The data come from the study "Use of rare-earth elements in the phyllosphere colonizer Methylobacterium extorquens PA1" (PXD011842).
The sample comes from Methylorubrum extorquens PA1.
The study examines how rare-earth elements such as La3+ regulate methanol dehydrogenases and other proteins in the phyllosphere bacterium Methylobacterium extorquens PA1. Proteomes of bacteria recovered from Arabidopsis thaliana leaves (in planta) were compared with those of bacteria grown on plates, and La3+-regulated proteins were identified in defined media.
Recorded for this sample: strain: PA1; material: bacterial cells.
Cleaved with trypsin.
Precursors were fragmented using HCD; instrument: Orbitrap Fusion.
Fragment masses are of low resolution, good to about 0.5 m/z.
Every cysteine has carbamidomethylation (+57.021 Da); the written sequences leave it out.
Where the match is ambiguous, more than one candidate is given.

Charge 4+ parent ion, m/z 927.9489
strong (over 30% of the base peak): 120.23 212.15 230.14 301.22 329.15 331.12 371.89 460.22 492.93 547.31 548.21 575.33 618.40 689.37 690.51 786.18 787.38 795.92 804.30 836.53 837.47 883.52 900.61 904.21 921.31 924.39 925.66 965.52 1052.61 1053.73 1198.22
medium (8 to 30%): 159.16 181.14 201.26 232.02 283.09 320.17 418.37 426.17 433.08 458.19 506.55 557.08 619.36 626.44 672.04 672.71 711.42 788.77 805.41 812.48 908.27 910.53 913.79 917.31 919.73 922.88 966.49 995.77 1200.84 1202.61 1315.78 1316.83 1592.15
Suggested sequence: SAAAADGPEIFGDIPNFTDTQPTVQLSEFAASEVRG (99%)
Monoisotopic mass: 3707.7591 Da
Intensity explained: 51%
Backbone bonds with an ion: 18 of 35
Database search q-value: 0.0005
Observed mass: 3707.766 Da
Peak identities: y5 = 547.31; y6 = 618.40; y7 = 689.37; y10 = 1052.61; y4 = 460.22; y15 2+ = 795.92; y5 iso1 = 548.21; y9 = 965.52; b3 = 230.14; y3 = 331.12; y10 iso1 = 1053.73; y8 = 836.53; b10 = 883.52; imm F = 120.23; y7 iso1 = 690.51; b4 = 301.22; b3-H2O = 212.15; y6 iso1 = 619.36; b4-H2O = 283.09; b14 = 1315.78; y9 iso1 = 966.49; b2 = 159.16; y2 = 232.02; b14 iso1 = 1316.83; y17 2+ = 910.53; b20 2+ = 995.77; b13 = 1202.61